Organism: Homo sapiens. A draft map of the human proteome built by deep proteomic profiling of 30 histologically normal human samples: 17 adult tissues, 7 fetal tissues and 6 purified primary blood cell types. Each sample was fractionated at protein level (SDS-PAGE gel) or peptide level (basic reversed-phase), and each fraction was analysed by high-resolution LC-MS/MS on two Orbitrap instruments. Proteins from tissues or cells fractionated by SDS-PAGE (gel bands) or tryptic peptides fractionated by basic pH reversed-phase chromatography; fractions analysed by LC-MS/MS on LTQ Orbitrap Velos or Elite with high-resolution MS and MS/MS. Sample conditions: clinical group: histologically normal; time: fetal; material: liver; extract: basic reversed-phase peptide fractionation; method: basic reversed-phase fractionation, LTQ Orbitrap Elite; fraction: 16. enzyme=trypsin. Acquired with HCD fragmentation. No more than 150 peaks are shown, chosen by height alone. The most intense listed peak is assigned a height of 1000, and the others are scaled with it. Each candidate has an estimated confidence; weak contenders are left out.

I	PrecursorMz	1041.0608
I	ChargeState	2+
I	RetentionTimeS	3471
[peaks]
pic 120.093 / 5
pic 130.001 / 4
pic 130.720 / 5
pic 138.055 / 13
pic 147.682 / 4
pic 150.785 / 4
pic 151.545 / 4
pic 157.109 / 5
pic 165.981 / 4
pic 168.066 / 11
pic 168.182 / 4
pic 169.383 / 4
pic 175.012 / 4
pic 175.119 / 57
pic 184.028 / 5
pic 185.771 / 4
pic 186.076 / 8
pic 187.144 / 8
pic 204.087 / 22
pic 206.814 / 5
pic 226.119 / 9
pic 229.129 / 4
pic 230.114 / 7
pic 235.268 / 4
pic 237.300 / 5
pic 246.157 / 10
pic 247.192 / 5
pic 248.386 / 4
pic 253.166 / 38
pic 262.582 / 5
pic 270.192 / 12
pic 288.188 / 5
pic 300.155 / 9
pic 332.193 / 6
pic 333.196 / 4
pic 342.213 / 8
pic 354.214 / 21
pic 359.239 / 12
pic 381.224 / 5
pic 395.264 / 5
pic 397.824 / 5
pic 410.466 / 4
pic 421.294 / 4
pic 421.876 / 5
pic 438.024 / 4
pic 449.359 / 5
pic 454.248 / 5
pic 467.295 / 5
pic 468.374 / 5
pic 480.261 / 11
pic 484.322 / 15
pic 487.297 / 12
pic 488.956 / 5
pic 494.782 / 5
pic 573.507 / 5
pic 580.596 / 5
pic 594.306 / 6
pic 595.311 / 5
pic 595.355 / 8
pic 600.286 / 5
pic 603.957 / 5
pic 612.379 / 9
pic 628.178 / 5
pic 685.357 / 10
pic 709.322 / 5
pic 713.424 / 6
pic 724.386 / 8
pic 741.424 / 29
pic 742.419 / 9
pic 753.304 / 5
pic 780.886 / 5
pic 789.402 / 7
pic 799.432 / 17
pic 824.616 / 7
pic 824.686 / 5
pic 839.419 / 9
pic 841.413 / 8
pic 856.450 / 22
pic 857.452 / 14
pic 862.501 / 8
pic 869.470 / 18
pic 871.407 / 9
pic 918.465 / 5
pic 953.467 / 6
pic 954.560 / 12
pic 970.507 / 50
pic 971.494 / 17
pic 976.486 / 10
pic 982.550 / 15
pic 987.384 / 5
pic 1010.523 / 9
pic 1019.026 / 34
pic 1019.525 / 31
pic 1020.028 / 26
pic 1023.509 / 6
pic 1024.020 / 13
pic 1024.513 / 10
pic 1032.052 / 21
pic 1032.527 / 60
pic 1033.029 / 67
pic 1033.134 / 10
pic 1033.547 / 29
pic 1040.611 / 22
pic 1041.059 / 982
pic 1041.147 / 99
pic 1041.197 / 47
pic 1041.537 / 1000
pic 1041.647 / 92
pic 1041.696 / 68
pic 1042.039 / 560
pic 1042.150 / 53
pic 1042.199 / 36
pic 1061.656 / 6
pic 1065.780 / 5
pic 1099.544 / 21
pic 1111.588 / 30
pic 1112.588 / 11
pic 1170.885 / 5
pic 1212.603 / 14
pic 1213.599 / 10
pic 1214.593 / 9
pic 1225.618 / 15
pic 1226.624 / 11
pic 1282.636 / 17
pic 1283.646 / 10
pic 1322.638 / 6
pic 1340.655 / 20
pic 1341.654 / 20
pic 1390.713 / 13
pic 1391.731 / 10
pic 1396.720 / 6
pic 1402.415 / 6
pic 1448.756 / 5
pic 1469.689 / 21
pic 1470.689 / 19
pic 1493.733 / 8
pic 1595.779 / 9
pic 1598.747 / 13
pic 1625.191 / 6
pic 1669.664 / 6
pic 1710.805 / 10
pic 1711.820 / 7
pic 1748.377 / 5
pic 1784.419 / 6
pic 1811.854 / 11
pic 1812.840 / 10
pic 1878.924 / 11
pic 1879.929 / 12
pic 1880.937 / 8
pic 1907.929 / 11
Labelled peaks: 175.119: y1+, 246.157: y2+, 359.239: y3+, 487.297: y4+, 799.432: y7+, 856.450: y8+, 970.507: y9+, 1099.544: y10+, 270.192: b2+, 484.322: b4+, 612.379: b5+, 741.424: b6+, 869.470: b7+, 982.550: b8+, 1111.588: b9+, 918.465: b16++, 157.109: y1-H2O+, 229.129: y2-NH3+, 342.213: y3-NH3+, 685.357: y6-NH3+, 839.419: y8-NH3+, 953.467: y9-NH3+, 253.166: b2-NH3+, 354.214: b3-NH3+, 467.295: b4-NH3+, 595.355: b5-NH3+, 724.386: b6-NH3+, 789.402: b14-NH3++, 713.424: a6+, 1032.052: precursor-H2O++, 1032.527: precursor-NH3++, 1041.059: precursor++, 230.114: int. TQ, 857.452: y8+ isotope, 1033.029: precursor-NH3++ isotope, 1112.588: b9+ isotope
Peptide matches:
1. IRTLQEQLENGPNTQLAR | secure
Mods: none | Molecular formula: C87H149N29O30 | Monoisotopic mass: 2080.1025 Da | Mass error: +2.2 ppm | Intensity explained: 36% | Bonds covered: 13 of 17 | From protein: Ribosome-binding protein 1 (RRBP1, Q9P2E9) | Location: 780-797 | Neutral mass: 2080.107 Da | Order not fixed by the main ion series: I1-R2, T3-L4, P12-T14